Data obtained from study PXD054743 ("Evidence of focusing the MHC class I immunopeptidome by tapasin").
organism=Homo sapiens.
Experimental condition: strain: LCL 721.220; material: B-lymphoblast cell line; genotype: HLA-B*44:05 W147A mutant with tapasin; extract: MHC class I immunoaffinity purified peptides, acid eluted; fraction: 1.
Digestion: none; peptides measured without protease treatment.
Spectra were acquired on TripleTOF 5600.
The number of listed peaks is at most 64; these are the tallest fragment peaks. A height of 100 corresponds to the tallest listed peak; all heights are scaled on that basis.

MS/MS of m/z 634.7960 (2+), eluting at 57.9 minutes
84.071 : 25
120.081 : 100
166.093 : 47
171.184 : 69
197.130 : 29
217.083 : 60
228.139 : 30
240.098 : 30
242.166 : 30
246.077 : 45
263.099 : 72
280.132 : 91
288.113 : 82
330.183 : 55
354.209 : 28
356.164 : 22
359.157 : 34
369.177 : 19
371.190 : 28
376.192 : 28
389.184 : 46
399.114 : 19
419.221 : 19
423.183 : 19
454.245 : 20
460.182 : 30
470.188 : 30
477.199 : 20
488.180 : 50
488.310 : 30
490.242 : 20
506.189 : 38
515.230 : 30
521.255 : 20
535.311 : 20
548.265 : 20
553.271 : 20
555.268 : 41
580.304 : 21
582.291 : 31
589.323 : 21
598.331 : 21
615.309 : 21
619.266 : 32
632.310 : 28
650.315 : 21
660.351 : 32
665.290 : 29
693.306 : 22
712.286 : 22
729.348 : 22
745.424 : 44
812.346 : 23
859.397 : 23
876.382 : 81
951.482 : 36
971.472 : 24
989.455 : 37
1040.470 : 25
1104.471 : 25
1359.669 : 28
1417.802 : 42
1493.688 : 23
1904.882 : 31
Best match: SEAAM(+15.99)LQELNF, firm
Modified residues: oxidation on M5
Calculated monoisotopic mass: 1267.5755 Da
Precursor mass error: +1.6 ppm
Matched intensity: 34%
Bond coverage: 6 of 10
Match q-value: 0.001
Source protein: Protein arginine N-methyltransferase 5 (PRMT5, O14744)
Protein positions: 103-113
Protein's organism: Homo sapiens
Measured neutral mass: 1267.577 Da
Peak annotations: 280.132 y2, 650.315 y5, 217.083 b2, 359.157 b4, 506.189 b5, 619.266 b6, 876.382 b8, 989.455 b9, 263.099 y2-NH3, 376.192 y3-NH3, 632.310 y5-H2O, 488.180 b5-H2O, 371.190 int(LQE), 389.184 int(M(+15.99)LQ), 120.081 F immonium